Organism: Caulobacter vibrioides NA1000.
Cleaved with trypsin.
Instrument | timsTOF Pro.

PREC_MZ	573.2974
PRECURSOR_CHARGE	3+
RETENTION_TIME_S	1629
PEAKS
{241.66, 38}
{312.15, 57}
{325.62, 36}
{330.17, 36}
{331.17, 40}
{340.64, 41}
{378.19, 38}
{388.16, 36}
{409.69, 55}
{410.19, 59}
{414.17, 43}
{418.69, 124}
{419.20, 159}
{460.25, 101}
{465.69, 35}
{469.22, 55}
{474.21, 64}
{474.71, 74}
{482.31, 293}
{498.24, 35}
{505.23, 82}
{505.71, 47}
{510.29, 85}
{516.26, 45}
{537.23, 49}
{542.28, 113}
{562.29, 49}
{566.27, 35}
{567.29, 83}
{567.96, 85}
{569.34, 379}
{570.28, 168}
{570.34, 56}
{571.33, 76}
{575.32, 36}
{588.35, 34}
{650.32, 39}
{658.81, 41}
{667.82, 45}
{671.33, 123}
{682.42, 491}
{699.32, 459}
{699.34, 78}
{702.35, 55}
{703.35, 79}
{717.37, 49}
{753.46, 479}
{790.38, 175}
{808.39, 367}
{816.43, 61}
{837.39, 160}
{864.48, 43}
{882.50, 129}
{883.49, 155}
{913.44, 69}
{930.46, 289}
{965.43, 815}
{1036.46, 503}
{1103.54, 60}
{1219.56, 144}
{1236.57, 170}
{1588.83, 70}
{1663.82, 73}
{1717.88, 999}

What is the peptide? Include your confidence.
1) ERFHEHEALSPLPR [0.99]

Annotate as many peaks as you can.
241.66 y4++, 409.69 b6-H2O++, 418.69 b6++, 474.21 b7-H2O++, 474.71 b7-H2O++ isotope, 482.31 y4, 510.29 y9++, 542.28 a4, 566.27 b9-H2O++, 567.29 p-H2O+++, 569.34 y5, 570.28 b4, 658.81 b11-NH3++, 671.33 a5, 682.42 y6, 699.32 b5, 753.46 y7, 882.50 y8, 965.43 b7, 1036.46 b8, 1236.57 b10, 1588.83 y13, 1717.88 p

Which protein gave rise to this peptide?
Fumarylacetoacetase superfamily protein (CCNA_02614, A0A0H3CB03), residues 63 to 76.

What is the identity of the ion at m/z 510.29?
The ion y9++ accounts for m/z 510.29: the last 9 residues (HEALSPLPR), charge 2+.

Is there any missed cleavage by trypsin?
missed=1; after R2.

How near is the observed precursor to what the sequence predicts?
From the calculated m/z, 573.2971, an error of +0.4 ppm follows.